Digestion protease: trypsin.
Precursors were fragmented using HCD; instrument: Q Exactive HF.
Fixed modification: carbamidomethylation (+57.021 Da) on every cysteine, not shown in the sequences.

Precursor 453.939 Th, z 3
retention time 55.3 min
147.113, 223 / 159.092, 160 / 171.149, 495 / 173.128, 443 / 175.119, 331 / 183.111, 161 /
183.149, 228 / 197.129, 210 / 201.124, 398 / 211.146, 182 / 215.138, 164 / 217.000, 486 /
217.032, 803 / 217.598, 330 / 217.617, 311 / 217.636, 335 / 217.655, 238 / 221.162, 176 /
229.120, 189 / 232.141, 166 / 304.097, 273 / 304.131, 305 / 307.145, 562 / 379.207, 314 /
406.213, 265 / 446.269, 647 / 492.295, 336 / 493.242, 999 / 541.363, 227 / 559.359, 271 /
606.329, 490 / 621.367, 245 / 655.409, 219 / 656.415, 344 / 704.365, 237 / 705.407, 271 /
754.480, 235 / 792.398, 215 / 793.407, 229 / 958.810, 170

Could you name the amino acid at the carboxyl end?
It is lysine (K).

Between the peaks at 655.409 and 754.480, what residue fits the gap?
Observed difference: 99.071. Matching residue: valine (V). Residue mass: 99.068.

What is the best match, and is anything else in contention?
  KLISVNVLSVCK: 0.99

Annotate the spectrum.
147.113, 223 y1 / 159.092, 160 ? / 171.149, 495 ? / 173.128, 443 ? / 175.119, 331 ? / 183.111, 161 ? /
183.149, 228 ? / 197.129, 210 ? / 201.124, 398 ? / 211.146, 182 ? / 215.138, 164 ? / 217.000, 486 ? /
217.032, 803 ? / 217.598, 330 ? / 217.617, 311 ? / 217.636, 335 ? / 217.655, 238 ? / 221.162, 176 ? /
229.120, 189 ? / 232.141, 166 ? / 304.097, 273 ? / 304.131, 305 ? / 307.145, 562 y2 / 379.207, 314 ? /
406.213, 265 y3 / 446.269, 647 ? / 492.295, 336 ? / 493.242, 999 y4 / 541.363, 227 b5 / 559.359, 271 ? /
606.329, 490 y5 / 621.367, 245 ? / 655.409, 219 b6 / 656.415, 344 ? / 704.365, 237 ? / 705.407, 271 y6 /
754.480, 235 b7 / 792.398, 215 ? / 793.407, 229 ? / 958.810, 170 ?

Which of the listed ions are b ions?
b5, b6 and b7.

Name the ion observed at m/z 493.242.
Identity of m/z 493.242: y4 - the last 4 residues (SVCK), charge 1+.

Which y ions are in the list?
y1, y2, y3, y4, y5 and y6.

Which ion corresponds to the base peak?
The peak at m/z 493.242 comes from y4, that is, the last 4 residues (SVCK), charge 1+.